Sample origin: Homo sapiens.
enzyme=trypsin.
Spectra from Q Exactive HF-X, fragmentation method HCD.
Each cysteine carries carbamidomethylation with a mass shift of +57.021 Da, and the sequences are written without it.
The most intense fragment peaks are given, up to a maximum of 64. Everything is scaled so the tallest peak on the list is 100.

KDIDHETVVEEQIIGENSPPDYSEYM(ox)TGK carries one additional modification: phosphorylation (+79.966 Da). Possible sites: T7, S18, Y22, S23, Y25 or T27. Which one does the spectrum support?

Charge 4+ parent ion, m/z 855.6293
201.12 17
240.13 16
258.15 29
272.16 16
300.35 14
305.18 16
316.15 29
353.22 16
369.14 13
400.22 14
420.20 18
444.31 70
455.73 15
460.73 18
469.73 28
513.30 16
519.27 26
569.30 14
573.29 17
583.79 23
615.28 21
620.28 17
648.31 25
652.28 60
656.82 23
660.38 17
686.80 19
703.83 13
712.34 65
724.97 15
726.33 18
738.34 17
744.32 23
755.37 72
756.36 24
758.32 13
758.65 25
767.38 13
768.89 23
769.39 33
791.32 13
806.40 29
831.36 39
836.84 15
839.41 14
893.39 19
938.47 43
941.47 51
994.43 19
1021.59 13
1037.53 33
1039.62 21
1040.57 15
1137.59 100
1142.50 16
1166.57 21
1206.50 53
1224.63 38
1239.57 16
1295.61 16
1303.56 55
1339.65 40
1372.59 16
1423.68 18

The modification is on S18: KDIDHETVVEEQIIGENS(ph)PPDYSEYM(ox)TGK. Localization to S18 is in line with y11^2 at 652.28, y10 at 1206.50 and y11 at 1303.56; localization to Y22 is not. y11^2 at 652.28, y10 at 1206.50 and y11 at 1303.56 will fit S18 but will not fit S23. Placement on S18 fits y11^2 at 652.28, y10 at 1206.50 and y11 at 1303.56; placement on Y25 does not.

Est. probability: 99%
Fragment assignments:
m/z 712.34: b12^2
m/z 652.28: y11^2
m/z 1303.56: y11
m/z 1206.50: y10
m/z 938.47: b8
m/z 831.36: y7
m/z 769.39: b13^2 13C
m/z 1037.53: b9
m/z 469.73: b8^2
m/z 519.27: b9^2
m/z 648.31: b11^2
m/z 583.79: b10^2
m/z 744.32: y6
m/z 768.89: b13^2
m/z 1166.57: b10
m/z 615.28: y5
m/z 893.39: y16-H3PO4^2
m/z 686.80: y12-H3PO4^2
m/z 994.43: y8
m/z 420.20: b7^2
m/z 1423.68: b12
m/z 460.73: b8-H2O^2
m/z 201.12: int. TV
m/z 738.34: b6
m/z 620.28: y11-CH4SO^2
m/z 1372.59: y12-H3PO4
m/z 1295.61: b11
m/z 305.18: y3
m/z 1142.50: y10-CH4SO
m/z 836.84: y15-H3PO4^2
m/z 703.83: b12-NH3^2